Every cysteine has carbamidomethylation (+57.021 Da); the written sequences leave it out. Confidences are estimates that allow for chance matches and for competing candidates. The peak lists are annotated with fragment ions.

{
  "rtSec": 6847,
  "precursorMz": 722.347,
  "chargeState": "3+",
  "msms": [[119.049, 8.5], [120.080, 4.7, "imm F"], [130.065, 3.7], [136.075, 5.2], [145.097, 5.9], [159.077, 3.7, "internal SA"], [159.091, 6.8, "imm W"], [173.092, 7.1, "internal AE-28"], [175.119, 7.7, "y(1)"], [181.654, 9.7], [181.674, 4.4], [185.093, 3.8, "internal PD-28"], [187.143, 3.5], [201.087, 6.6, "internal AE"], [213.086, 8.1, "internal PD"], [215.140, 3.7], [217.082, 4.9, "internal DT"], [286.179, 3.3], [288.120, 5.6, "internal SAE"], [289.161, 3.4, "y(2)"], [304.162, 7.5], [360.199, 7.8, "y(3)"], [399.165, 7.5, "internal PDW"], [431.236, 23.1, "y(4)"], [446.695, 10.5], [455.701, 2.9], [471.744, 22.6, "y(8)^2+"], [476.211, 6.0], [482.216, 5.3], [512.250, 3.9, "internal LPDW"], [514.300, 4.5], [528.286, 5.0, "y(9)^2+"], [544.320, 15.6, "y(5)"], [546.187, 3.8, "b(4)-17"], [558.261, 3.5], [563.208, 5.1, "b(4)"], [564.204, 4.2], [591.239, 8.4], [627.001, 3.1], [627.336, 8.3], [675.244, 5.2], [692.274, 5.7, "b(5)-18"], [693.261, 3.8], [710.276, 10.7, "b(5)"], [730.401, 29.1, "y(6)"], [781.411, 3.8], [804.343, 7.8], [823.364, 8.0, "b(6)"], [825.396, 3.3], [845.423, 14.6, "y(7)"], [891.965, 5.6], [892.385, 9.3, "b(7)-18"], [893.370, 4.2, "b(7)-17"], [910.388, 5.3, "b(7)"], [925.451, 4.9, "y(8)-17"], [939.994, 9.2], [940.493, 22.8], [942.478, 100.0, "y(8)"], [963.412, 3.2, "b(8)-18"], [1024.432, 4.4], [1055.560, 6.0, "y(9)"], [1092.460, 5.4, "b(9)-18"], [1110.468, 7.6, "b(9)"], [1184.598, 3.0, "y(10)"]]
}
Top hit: QW(diox)DTFLSAELPDWLAANR - 85%; else another sequence or form - 15%
Mods: dioxidation on W2 | Chemical formula: C98H141N25O31 | Calculated monoisotopic mass: 2164.0225 Da | Share of listed intensity explained: 68% | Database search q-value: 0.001 | Source protein: MPT51/MPB51 antigen (mpt51, P9WQN7) | Position in protein: 115-132 | Organism: Mycobacterium tuberculosis | Stretches of unproven order: Q1-T4

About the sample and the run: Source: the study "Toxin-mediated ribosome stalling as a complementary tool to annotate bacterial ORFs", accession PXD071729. Source species: Mycobacterium tuberculosis H37Rv. The proteins had been digested by trypsin. Acquisition was done on Orbitrap Eclipse.